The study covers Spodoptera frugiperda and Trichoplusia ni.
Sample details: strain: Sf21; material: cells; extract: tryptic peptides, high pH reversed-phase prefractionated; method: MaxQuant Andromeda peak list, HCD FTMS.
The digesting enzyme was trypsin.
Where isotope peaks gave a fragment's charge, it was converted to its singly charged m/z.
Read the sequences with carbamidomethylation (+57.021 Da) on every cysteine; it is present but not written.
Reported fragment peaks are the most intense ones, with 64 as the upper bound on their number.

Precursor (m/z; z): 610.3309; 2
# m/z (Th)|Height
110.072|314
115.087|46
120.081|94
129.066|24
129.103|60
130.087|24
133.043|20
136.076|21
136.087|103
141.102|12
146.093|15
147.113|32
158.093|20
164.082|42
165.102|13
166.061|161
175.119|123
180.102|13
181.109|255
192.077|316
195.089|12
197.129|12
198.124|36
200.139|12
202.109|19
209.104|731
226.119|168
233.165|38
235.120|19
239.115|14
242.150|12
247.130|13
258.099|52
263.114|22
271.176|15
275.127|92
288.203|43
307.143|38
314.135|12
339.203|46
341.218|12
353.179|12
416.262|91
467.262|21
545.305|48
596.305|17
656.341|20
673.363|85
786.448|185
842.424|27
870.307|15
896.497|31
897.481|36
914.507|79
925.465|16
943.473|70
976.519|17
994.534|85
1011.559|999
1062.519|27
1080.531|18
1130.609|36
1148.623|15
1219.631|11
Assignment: AHPQLQEGALR
Posterior probability: 99%
Modifications: none; Matched intensity: 70%; Observed mass: 1218.647 Da; Order not shown by the fragments: G8-A9
Fragment ions: 1011.559 y9; 209.104 b2; 110.072 immonium H; 181.109 a2; 786.448 y7; 226.119 internal-PQ; 175.119 y1; 416.262 y4; 673.363 y6; 994.534 y9-NH3; 914.507 y8; 545.305 y5; 339.203 internal-PQL; 288.203 y2; 198.124 internal-PQ-CO; 1130.609 y10-H2O; 897.481 y8-NH3; 896.497 y8-H2O; 129.066 internal-GA; 467.262 internal-PQLQ; 158.093 y1-NH3; 656.341 y6-NH3; 235.120 internal-HP; 596.305 internal-PQLQE; 271.176 y2-NH3; 1148.623 y10; 242.150 internal-QL